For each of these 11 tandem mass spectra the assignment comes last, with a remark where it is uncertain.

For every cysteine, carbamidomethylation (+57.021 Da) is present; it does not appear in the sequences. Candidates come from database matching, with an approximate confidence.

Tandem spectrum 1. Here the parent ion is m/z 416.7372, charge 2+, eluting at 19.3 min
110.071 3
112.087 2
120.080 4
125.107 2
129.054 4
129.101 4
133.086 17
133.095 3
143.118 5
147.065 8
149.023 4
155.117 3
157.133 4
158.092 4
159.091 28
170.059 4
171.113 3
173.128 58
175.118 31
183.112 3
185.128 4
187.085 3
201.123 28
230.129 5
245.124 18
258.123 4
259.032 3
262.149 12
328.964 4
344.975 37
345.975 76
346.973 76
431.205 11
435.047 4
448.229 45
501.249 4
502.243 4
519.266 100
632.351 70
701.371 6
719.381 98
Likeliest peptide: LSIAWSR (confident, 99%)
Chemical formula: C38H61N11O10
Neutral mass: 831.460 Da
Assignments: 175.118 is y1, 262.149 is y2, 448.229 is y3, 519.266 is y4, 632.351 is y5, 719.381 is y6, 201.123 is b2, 158.092 is y1-NH3, 245.124 is y2-NH3, 431.205 is y3-NH3, 502.243 is y4-NH3, 701.371 is y6-H2O, 183.112 is b2-H2O, 173.128 is a2, 157.133 is internal IA-CO, 185.128 is internal IA, 230.129 is internal AW-CO, 258.123 is internal AW, 112.087 is immonium R-NH3, 159.091 is immonium W

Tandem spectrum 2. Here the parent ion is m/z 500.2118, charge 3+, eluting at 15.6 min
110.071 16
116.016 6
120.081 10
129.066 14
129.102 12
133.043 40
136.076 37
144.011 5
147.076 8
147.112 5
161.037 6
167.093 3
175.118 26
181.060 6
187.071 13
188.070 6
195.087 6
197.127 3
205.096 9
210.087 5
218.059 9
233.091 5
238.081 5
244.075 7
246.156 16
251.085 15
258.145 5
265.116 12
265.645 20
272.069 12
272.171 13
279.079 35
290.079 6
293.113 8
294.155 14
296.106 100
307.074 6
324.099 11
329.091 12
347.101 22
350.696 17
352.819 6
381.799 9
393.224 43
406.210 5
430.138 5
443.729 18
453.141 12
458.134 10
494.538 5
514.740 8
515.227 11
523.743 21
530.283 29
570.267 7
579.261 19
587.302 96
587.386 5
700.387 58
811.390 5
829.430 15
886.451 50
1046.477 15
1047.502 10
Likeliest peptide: CYECGELGHFAR (confident, 99%)
Chemical formula: C63H91N19O20S2
Neutral mass: 1497.614 Da
Assignments: 175.118 is y1, 246.156 is y2, 393.224 is y3, 530.283 is y4, 265.645 is y4²⁺, 587.302 is y5, 294.155 is y5²⁺, 700.387 is y6, 350.696 is y6²⁺, 829.430 is y7, 886.451 is y8, 443.729 is y8²⁺, 1046.477 is y9, 523.743 is y9²⁺, 324.099 is b2, 453.141 is b3, 406.210 is y7-H2O²⁺, 514.740 is y9-H2O²⁺, 515.227 is y9-NH3²⁺, 579.261 is y10-H2O²⁺, 133.043 is a1, 296.106 is a2, 494.538 is precursor-NH3³⁺, 167.093 is internal GH-CO, 187.071 is internal GE, 195.087 is internal GH, 218.059 is internal CG, 265.116 is internal YE-CO, 272.069 is internal EC-H2O, 290.079 is internal EC, 293.113 is internal YE, 329.091 is internal ECG-H2O, 347.101 is internal ECG, 110.071 is immonium H, 120.081 is immonium F, 136.076 is immonium Y

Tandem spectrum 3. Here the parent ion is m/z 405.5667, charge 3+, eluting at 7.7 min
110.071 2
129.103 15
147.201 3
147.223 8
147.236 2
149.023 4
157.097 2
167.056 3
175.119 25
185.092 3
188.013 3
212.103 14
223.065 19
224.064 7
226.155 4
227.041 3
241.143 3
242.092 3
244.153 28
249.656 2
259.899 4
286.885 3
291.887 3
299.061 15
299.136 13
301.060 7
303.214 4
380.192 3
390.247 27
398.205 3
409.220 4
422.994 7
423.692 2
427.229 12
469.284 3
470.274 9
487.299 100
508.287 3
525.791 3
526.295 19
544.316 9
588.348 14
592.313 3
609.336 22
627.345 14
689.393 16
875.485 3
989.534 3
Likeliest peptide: KPNSVTTPSKR (confident, 99%)
Chemical formula: C51H91N17O17
Neutral mass: 1213.678 Da
Assignments: 175.119 is y1, 303.214 is y2, 390.247 is y3, 487.299 is y4, 244.153 is y4²⁺, 588.348 is y5, 689.393 is y6, 989.534 is y9, 226.155 is b2, 427.229 is b4, 526.295 is b5, 627.345 is b6, 469.284 is y4-H2O, 470.274 is y4-NH3, 409.220 is b4-H2O, 508.287 is b5-H2O, 609.336 is b6-H2O, 157.097 is internal PS-CO, 185.092 is internal PS, 212.103 is internal PN, 299.136 is internal PNS, 398.205 is internal PNSV

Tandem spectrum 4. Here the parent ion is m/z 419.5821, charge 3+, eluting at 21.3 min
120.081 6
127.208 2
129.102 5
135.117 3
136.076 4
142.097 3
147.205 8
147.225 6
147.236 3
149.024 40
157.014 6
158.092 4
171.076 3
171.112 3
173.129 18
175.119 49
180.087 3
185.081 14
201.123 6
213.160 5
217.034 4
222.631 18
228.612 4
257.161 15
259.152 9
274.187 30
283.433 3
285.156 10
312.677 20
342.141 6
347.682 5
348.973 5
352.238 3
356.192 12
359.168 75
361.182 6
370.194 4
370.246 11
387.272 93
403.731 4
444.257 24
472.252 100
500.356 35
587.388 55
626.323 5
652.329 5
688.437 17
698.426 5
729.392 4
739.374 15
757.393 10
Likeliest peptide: SRDLPTSLLVR (confident, 99%)
Chemical formula: C54H97N17O17
Neutral mass: 1255.724 Da
Assignments: 175.119 is y1, 274.187 is y2, 387.272 is y3, 500.356 is y4, 587.388 is y5, 688.437 is y6, 359.168 is b3, 180.087 is b3²⁺, 472.252 is b4, 285.156 is b5²⁺, 158.092 is y1-NH3, 257.161 is y2-NH3, 370.246 is y3-NH3, 342.141 is b3-NH3, 739.374 is b7-H2O, 370.194 is b7-H2O²⁺, 444.257 is a4, 173.129 is internal SL-CO, 201.123 is internal SL, 213.160 is internal LV

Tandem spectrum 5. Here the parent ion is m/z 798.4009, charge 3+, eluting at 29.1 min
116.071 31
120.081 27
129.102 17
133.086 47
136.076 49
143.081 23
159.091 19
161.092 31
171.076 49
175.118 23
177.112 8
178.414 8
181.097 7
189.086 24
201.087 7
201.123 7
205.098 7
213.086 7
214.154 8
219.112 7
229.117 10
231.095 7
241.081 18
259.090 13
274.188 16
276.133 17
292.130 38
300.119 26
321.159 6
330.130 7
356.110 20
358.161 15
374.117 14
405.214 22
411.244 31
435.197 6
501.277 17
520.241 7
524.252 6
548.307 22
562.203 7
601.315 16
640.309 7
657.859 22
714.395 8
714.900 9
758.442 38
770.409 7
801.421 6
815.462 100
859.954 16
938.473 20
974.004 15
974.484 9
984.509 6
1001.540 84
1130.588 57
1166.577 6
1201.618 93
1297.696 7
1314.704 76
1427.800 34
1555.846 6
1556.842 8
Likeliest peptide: STEEDLYQILAEWGPLHHVR (confident, 99%)
Chemical formula: C108H161N29O33
Neutral mass: 2392.181 Da
Assignments: 175.118 is y1, 274.188 is y2, 411.244 is y3, 548.307 is y4, 758.442 is y6, 815.462 is y7, 1001.540 is y8, 501.277 is y8²⁺, 1130.588 is y9, 1201.618 is y10, 601.315 is y10²⁺, 1314.704 is y11, 657.859 is y11²⁺, 1427.800 is y12, 714.395 is y12²⁺, 1555.846 is y13, 859.954 is y14²⁺, 974.004 is y16²⁺, 189.086 is b2, 562.203 is b5, 984.509 is y8-NH3, 1297.696 is y11-NH3, 171.076 is b2-H2O, 300.119 is b3-H2O, 161.092 is a2, 201.087 is internal AE, 201.123 is internal DL-CO, 213.086 is internal TE-H2O, 229.117 is internal DL, 231.095 is internal TE, 241.081 is internal EE-H2O, 259.090 is internal EE, 292.130 is internal YQ, 356.110 is internal EED-H2O, 358.161 is internal EDL, 374.117 is internal EED, 405.214 is internal LYQ, 520.241 is internal DLYQ, 136.076 is immonium Y, 159.091 is immonium W, 714.900 is y12²⁺ isotope, 1556.842 is y13 isotope

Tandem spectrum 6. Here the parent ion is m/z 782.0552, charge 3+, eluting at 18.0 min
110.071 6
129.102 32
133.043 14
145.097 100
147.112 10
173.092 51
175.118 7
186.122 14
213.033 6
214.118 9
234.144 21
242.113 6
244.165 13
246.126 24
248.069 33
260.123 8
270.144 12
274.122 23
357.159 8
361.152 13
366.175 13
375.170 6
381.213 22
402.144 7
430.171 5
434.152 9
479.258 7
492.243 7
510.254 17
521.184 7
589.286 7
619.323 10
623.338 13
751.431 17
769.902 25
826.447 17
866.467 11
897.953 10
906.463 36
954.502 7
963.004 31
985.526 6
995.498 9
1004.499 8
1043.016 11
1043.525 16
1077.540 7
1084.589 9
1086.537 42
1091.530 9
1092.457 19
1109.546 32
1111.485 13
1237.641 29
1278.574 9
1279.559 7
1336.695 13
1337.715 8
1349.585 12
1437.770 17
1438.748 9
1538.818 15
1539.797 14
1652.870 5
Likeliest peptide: TASCLCLTTVKNEDKLEFSK (confident, 99%)
Chemical formula: C99H166N26O35S2
Neutral mass: 2343.144 Da
Assignments: 147.112 is y1, 234.144 is y2, 381.213 is y3, 510.254 is y4, 623.338 is y5, 751.431 is y6, 866.467 is y7, 995.498 is y8, 1109.546 is y9, 1237.641 is y10, 619.323 is y10²⁺, 1336.695 is y11, 1437.770 is y12, 1538.818 is y13, 769.902 is y13²⁺, 826.447 is y14²⁺, 906.463 is y15²⁺, 963.004 is y16²⁺, 1043.016 is y17²⁺, 1086.537 is y18²⁺, 173.092 is b2, 260.123 is b3, 129.102 is y1-H2O, 492.243 is y4-H2O, 1091.530 is y9-H2O, 897.953 is y15-NH3²⁺, 954.502 is y16-NH3²⁺, 1077.540 is y18-H2O²⁺, 242.113 is b3-H2O, 402.144 is b4-H2O, 145.097 is a2, 246.126 is internal CL-CO, 248.069 is internal SC, 274.122 is internal CL, 357.159 is internal CLT-H2O, 361.152 is internal SCL, 375.170 is internal CLT, 434.152 is internal CLC, 521.184 is internal SCLC, 133.043 is immonium C(cam), 1043.525 is y17²⁺ isotope

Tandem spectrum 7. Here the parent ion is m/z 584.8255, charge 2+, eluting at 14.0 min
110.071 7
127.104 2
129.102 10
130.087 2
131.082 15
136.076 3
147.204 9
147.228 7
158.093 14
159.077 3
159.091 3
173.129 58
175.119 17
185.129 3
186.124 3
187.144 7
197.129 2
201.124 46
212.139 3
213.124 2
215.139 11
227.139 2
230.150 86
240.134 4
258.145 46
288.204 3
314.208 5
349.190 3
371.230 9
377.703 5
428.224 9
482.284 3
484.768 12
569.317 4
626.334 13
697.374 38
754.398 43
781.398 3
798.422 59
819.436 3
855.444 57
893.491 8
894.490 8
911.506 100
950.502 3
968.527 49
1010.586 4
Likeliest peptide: no peptide assigned
Neutral mass: 1167.636 Da

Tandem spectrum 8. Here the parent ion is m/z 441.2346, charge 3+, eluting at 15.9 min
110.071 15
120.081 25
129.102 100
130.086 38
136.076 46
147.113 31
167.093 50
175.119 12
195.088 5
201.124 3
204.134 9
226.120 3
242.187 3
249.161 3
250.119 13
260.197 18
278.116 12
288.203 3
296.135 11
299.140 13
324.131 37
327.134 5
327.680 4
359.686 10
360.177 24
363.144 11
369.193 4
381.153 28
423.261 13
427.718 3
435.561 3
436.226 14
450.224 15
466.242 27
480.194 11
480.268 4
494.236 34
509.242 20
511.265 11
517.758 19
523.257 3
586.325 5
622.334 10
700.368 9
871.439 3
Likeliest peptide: unknown
Neutral mass: 1320.682 Da

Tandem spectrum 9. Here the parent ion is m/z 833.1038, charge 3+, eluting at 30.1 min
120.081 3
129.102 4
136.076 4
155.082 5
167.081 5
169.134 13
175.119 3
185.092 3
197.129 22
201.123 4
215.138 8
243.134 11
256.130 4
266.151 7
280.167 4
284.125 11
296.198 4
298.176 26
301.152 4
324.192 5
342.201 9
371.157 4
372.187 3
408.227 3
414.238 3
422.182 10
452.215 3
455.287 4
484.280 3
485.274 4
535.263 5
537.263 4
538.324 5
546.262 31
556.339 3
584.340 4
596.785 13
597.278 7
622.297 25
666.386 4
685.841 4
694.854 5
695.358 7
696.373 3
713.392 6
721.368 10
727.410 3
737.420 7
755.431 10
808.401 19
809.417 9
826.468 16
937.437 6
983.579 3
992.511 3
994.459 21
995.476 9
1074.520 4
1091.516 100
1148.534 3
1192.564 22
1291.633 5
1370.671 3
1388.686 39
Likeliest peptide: unassigned
Neutral mass: 2496.290 Da

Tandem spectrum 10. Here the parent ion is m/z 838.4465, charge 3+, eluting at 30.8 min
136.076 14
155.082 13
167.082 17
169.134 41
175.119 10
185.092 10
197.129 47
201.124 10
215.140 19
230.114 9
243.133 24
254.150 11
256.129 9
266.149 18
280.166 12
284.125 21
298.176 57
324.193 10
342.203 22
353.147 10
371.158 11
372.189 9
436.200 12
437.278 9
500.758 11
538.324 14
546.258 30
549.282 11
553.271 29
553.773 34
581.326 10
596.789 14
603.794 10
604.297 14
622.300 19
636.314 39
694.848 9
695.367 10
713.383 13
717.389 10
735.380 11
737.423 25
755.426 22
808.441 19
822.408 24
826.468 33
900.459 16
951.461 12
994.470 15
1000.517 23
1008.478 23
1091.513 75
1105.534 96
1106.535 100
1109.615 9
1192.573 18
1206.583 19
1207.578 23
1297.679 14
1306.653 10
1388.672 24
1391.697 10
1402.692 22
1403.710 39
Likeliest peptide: not identified
Neutral mass: 2512.318 Da

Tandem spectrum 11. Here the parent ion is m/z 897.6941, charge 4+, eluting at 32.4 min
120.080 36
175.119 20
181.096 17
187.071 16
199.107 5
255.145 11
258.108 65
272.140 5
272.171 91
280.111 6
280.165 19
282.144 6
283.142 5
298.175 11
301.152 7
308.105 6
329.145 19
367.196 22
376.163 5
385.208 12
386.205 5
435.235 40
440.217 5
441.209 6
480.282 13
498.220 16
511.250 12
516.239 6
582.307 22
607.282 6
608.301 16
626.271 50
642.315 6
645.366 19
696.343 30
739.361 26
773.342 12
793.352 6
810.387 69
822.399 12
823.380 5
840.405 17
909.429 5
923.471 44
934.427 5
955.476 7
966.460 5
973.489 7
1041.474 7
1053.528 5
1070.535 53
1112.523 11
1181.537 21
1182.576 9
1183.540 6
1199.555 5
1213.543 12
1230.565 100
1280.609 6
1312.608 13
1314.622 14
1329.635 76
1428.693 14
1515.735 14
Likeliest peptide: unassigned
Neutral mass: 3586.747 Da

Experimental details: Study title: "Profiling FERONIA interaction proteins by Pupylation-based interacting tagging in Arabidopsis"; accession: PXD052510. Sample organism: Arabidopsis thaliana. Anti-FLAG immunoprecipitation of pupylated proteins, SDS-PAGE, in-gel trypsin digestion, C18 tip cleanup; Easy-nLC 1200 C18 42-min gradient, Orbitrap Fusion Lumos DDA, label-free quantification in Proteome Discoverer 2.2. The sample: strain: Col-0; extract: anti-FLAG immunoprecipitation of pupylated proteins. Digestion was done with trypsin. Instrument: Orbitrap Fusion Lumos; fragmentation: HCD.